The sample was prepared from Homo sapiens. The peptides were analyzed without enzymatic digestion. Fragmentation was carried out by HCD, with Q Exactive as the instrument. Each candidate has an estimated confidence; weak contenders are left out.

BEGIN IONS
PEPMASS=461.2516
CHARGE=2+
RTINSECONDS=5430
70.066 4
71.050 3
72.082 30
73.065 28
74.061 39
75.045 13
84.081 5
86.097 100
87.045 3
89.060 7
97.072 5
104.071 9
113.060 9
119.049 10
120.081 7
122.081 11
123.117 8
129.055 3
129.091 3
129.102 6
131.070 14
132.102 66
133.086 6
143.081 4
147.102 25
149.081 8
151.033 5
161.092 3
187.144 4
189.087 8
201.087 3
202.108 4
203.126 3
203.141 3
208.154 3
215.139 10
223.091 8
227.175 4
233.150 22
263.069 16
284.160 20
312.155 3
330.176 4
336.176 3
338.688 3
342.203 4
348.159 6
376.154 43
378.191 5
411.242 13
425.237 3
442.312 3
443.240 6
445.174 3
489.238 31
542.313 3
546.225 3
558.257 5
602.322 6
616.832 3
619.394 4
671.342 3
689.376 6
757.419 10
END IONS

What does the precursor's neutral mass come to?
That works out to 920.489 Da: (m/z − 1.00728) × 2.

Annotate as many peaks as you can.
74.061 imm T | 86.097 imm L/I | 132.102 y1 | 161.092 int. ST-CO | 189.087 int. ST | 215.139 y2-H2O | 227.175 int. LI | 233.150 y2 | 263.069 b2 | 312.155 b3-CH4SO | 342.203 int. DLI | 348.159 a3 | 376.154 b3 | 425.237 b4-CH4SO | 489.238 b4 | 602.322 b5 | 671.342 b6-H2O

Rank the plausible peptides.
* M(ox)DLIISTL (0.99)